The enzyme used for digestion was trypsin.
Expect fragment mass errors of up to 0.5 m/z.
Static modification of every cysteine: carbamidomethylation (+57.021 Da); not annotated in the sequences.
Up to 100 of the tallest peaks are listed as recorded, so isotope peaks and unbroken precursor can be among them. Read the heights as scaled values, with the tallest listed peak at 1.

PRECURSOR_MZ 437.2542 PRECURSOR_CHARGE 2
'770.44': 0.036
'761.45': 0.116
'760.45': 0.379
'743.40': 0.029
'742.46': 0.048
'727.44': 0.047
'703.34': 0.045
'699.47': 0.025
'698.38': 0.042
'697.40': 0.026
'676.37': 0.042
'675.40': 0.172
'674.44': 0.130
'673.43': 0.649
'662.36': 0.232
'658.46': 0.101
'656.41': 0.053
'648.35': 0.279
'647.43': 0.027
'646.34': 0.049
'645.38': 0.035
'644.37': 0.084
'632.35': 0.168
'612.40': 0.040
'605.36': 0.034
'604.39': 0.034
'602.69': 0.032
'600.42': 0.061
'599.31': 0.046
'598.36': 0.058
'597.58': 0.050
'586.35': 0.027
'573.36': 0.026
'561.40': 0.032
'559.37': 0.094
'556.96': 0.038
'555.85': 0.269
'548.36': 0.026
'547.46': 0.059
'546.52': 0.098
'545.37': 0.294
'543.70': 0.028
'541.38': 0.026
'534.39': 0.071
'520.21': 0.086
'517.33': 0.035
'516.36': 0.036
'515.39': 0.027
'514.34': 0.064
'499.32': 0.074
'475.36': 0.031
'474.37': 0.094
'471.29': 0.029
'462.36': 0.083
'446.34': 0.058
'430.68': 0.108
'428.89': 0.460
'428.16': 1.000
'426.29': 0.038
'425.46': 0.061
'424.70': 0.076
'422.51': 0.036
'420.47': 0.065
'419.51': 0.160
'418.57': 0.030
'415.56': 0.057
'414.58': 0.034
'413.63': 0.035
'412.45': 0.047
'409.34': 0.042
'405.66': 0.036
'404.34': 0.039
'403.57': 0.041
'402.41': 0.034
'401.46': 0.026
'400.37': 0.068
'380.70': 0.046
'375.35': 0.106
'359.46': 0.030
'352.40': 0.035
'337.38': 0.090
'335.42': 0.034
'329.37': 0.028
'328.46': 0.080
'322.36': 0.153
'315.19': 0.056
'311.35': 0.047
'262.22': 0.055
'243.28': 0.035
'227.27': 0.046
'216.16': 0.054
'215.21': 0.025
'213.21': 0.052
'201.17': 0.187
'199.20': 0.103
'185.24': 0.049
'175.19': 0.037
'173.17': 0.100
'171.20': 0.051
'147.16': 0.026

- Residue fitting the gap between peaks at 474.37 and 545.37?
  Gap 71.00: alanine (A), residue mass 71.04.

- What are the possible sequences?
  ISQAVLDK
Certainty: 0.99

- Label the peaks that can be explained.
  147.16 = y1, 173.17 = a2, 201.17 = b2, 262.22 = y2, 337.38 = y6(2+), 375.35 = y3, 428.16 = precursor-18(2+), 474.37 = y4, 475.36 = y4 isotope, 499.32 = b5, 545.37 = y5, 546.52 = y5 isotope, 612.40 = b6, 656.41 = y6-17, 673.43 = y6, 674.44 = y6 isotope, 727.44 = b7, 742.46 = y7-18, 760.45 = y7, 761.45 = y7 isotope

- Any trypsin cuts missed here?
  No.

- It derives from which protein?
  Protein ABHD14A (A0A8W8L638), residues 48 to 55 (shared; other genes: 4).